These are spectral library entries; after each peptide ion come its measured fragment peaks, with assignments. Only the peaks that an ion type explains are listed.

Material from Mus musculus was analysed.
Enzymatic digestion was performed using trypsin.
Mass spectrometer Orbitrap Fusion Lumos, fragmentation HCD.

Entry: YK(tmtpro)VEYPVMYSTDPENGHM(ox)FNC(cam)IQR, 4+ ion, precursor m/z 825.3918
136.076 = 100 imm(Y)
175.119 = 23 y1
303.179 = 12 y2
305.214 = 28 tag ion
328.169 = 33 int(PVM)
360.193 = 11 int(YPV)
392.183 = 8 int(VEY)
467.179 = 12 int(YSTD)
491.235 = 12 int(YPVM)
576.294 = 14 y4
596.374 = 82 b2
661.423 = 14 int(K(tmtpro)VE)
690.337 = 14 y5
695.442 = 37 b3
727.834 = 89 y12-64^2+
751.323 = 11 y12-17^2+
759.833 = 60 y12^2+
837.406 = 37 y6
879.387 = 13 y15-64^2+
911.390 = 9 y15^2+
920.446 = 41 y7-64
959.551 = 15 a5
984.440 = 15 y7
987.544 = 34 b5
1057.505 = 11 y8-64
1114.523 = 24 y9-64
1124.504 = 11 y19-64^2+
1156.507 = 11 y19^2+
1178.526 = 10 y9
1228.567 = 19 y10-64
1292.563 = 12 y10
1454.663 = 38 y12-64
1518.659 = 26 y12
Match confidence: 0.98

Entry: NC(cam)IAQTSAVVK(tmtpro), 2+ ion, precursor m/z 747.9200
101.071 = 3 imm(Q)
200.103 = 4 int(AQ)
212.103 = 4 int(QT-18)
230.114 = 3 int(QT)
246.127 = 8 int(C(cam)I-28)
247.086 = 10 a2
258.055 = 6 b2-17
274.122 = 3 int(C(cam)I)
275.081 = 100 b2
301.151 = 3 int(AQT)
305.215 = 10 tag ion
345.160 = 4 int(C(cam)IA)
360.170 = 3 a3
371.138 = 7 b3-17
388.165 = 48 b3
442.176 = 5 b4-17
451.321 = 83 y1
459.202 = 12 b4
550.389 = 77 y2
587.261 = 3 b5
649.457 = 36 y3
720.496 = 25 y4
789.517 = 3 y5-18
807.528 = 39 y5
908.575 = 31 y6
1018.621 = 3 y7-18
1019.610 = 6 y7-17
1036.634 = 9 y7
1107.668 = 19 y8
Match confidence: 0.99